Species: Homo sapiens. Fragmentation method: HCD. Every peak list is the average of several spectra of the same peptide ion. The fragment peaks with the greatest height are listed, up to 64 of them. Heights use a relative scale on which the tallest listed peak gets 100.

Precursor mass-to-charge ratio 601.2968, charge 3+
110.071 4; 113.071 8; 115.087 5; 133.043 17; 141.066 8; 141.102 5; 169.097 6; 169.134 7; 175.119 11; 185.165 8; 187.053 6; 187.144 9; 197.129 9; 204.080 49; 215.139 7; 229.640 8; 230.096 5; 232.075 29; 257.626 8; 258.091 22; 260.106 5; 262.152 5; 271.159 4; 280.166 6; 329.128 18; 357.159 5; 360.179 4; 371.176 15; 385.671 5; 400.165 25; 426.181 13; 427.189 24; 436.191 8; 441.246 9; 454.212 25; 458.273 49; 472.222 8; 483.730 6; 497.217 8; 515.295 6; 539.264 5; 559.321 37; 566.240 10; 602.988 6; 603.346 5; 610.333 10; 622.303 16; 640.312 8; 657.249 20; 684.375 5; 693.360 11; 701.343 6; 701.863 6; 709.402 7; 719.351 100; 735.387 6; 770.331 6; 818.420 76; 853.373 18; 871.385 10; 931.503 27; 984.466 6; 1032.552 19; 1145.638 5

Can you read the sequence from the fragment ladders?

In neutral form, the 3+ precursor at m/z 601.2968 has a mass of 1800.869 Da.

The y-ion series, read from the C-terminus, with a start of 19.018 (water plus a proton):
y1 175.119: +156.101 = R
y2 262.152: +87.033 = S
y4 458.273: +196.121 = maybe P + V; order not shown
y5 559.321: +101.048 = T
y? 719.351: +160.030 = maybe C + G; order not shown
y? 818.420: +99.069 = V
y? 931.503: +113.083 = L/I
y? 1032.552: +101.049 = T
y? 1145.638: +113.086 = L/I
Going from the last y ion to the whole peptide (MH+): 656.24 = an open gap

b ions in order from the N-terminus, measured from a proton (1.007):
b2 232.075: +231.068 = maybe C + Q; order not shown
b3 329.128: +97.053 = P
b4 400.165: +71.037 = A
b5 497.217: +97.052 = P
b? 657.249: +160.032 = maybe C + G; order not shown
b? 770.331: +113.082 = L/I
b? 871.385: +101.054 = T
b? 984.466: +113.081 = L/I

These singly charged ions give only part of the sequence: <gap 231.068>PAP<gap 160.032>LTLV<gap 160.030>T<gap 196.121>SR. I and L are not distinguished.

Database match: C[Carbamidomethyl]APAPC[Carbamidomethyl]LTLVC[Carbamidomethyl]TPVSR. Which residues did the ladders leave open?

C[Carbamidomethyl]A accounts for the 231.068 gap (calc. 231.068).
C[Carbamidomethyl] accounts for the 160.032 gap (calc. 160.031).
C[Carbamidomethyl] accounts for the 160.030 gap (calc. 160.031).
PV accounts for the 196.121 gap (calc. 196.121).
Peptide mass: 1800.868 Da (calculated).

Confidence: 99%
Peak assignments:
  719.35 y6
  818.42 y7
  458.27 y4
  204.08 a2
  559.32 y5
  232.08 b2
  931.50 y8
  400.17 b4
  258.09 int. PC[Carbamidomethyl]
  657.25 b6
  1032.55 y9
  329.13 b3
  853.37 b8-H2O
  133.04 a1
  371.18 int. PC[Carbamidomethyl]L
  426.18 int. PAPC[Carbamidomethyl]
  175.12 y1
  871.39 b8
  197.13 int. PV
  187.14 int. LT-CO
  441.25 y4-NH3
  497.22 b5
  472.22 int. PC[Carbamidomethyl]LT
  640.31 int. PAPC[Carbamidomethyl]LT
  229.64 y4²⁺
  169.13 int. PV-CO
  215.14 int. LT
  984.47 b9
  701.86 y12²⁺
  701.34 y6-H2O
  770.33 b7
  169.10 int. AP
  280.17 y5²⁺
  539.26 int. PAPC[Carbamidomethyl]L
  260.11 int. VC[Carbamidomethyl]
  262.15 y2
  230.10 int. PC[Carbamidomethyl]-CO
  684.38 int. PC[Carbamidomethyl]LTLV
  141.10 int. AP-CO
  1145.64 y10
  360.18 y6²⁺
  271.16 y5-H2O²⁺